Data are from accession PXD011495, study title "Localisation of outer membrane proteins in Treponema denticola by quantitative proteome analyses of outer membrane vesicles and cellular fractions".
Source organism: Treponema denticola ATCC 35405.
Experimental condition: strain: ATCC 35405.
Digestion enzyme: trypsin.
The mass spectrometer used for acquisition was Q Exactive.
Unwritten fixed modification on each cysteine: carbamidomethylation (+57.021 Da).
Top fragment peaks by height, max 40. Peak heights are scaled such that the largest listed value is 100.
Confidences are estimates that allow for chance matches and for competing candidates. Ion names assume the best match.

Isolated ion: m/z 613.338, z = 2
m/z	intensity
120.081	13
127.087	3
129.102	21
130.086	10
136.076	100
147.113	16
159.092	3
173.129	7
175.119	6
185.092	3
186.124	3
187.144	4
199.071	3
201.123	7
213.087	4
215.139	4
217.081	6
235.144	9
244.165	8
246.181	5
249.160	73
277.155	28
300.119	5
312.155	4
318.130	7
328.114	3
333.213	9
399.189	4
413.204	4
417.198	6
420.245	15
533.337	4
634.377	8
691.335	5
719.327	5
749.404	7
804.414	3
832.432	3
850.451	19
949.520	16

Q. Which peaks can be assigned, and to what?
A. y1-18 at 129.102, y1-17 at 130.086, Imm-Y at 136.076, y1 at 147.113, internal VT-28 at 173.129, internal TL-28 at 187.144, internal TD-18 at 199.071, internal VT at 201.123, internal TL at 215.139, internal TD at 217.081, y2 at 246.181, a2 at 249.160, b2 at 277.155, internal TDT-18 at 300.119, internal TDT at 318.130, y3 at 333.213, internal VTDT at 417.198, y4 at 420.245, y6 at 634.377, y7 at 749.404, y8 at 850.451, y9 at 949.520

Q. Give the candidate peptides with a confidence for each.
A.
#1 LYVTDTLSSVK, probability 0.99